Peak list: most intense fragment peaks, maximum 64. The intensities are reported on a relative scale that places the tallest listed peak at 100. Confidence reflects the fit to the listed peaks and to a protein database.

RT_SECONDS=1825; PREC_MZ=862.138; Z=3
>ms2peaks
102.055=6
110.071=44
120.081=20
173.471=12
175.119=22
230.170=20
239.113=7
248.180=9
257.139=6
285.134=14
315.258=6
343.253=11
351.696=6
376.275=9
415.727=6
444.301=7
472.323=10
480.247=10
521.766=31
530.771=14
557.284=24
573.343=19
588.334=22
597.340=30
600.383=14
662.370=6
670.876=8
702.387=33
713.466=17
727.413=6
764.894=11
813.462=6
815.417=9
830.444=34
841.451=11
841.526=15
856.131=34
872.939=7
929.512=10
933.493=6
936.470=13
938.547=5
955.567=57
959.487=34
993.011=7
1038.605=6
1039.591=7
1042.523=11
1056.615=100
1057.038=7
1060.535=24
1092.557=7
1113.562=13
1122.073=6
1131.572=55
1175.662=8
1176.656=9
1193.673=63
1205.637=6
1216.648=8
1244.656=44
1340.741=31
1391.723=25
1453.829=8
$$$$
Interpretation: [+229.1629]-LTEEQETALFHTNQLQALIR
Confidence: probable, 90%
Lower-ranked matches: nothing close
Chemical formula: C111[13C]4H187N30[15N]O36 | Intensity explained: 85% | Bond coverage: 18 of 19 | Protein: VLRF1 domain-containing protein (CTHT_0008230, G0S001) | Protein positions: 433-452 | Order not fixed by the main ion series: none
Ions assigned: 102.055 Imm-E, 110.071 Imm-H, 120.081 Imm-F, 175.119 y1, 230.170 cleaved tag, 239.113 int. HT, 257.139 int. FH-CO, 285.134 int. FH, 315.258 a1, 343.253 b1, 444.301 b2, 472.323 y4, 573.343 b3, 588.334 y10-H2O^2, 597.340 y10^2, 600.383 y5, 670.876 y11^2, 702.387 b4, 713.466 y6, 727.413 y12^2, 764.894 b11^2, 813.462 y14^2, 815.417 b12^2, 830.444 b5, 841.526 y7, 856.131 parent-H2O^3, 933.493 y16-NH3^2, 936.470 b14^2, 938.547 y8-NH3, 955.567 y8, 959.487 b6, 993.011 b15^2, 1038.605 y9-H2O, 1039.591 y9-NH3, 1042.523 b7-H2O, 1056.615 y9, 1057.038 b16^2, 1060.535 b7, 1092.557 b17^2, 1113.562 b8-H2O, 1131.572 b8, 1175.662 y10-H2O, 1176.656 y10-NH3, 1193.673 y10, 1205.637 b19^2, 1244.656 b9, 1340.741 y11, 1391.723 b10, 1453.829 y12

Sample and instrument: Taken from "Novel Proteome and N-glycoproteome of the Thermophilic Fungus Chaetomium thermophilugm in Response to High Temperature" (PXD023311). Sample species: Thermochaetoides thermophila. Sample details: strain: CGMCC 3.17990; material: mycelium; medium: CCM medium; time: 3 days growth; temperature: 30, 50 and 55 °C mixed in one TMT set; fraction: 6. Proteolytic enzyme: trypsin. Recorded with HCD fragmentation (instrument: Q Exactive Plus).